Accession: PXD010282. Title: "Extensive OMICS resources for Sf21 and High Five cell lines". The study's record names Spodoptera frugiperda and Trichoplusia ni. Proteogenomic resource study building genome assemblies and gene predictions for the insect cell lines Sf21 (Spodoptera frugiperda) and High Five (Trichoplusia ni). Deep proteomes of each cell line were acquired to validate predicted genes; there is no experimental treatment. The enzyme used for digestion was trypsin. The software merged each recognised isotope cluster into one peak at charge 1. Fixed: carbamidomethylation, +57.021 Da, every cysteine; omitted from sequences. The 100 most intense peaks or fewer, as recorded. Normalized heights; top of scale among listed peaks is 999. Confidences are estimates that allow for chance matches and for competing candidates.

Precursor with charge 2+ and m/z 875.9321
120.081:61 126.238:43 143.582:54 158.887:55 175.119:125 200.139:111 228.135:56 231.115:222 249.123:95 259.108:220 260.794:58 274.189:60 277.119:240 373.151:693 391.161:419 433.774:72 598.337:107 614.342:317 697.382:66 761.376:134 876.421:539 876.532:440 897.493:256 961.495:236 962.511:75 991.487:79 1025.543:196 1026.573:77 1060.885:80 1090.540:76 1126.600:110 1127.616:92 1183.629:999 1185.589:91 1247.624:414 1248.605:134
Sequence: EFNLGTQSIM[Oxidation]GPWVR - 99%
PTMs: oxidation on M10; Molecular formula: C78H119N21O23S; Calculated monoisotopic mass: 1749.8508 Da; Precursor mass error: -0.7 ppm; Explained intensity: 65%; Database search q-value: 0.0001; Protein match: Uncharacterized protein LOC113501898 isoform X1 (LOC113501898, A0A7E5WFT5); Protein's organism: Trichoplusia ni; Measured neutral mass: 1749.850 Da; Stretches of unproven order: E1-F2, G5-Q7, S8-I9, G11-W13
Identified fragments:
120.08  F immonium
175.12  y1
200.14  int. NL-CO
228.14  int. NL
249.12  a2
259.11  b2-H2O
274.19  y2
277.12  b2
373.15  b3-H2O
391.16  b3
614.34  y5
697.38  y6-CH4SO
761.38  y6
897.49  y8-CH4SO
961.50  y8
1126.60  y10-CH4SO
1183.63  y11-CH4SO
1247.62  y11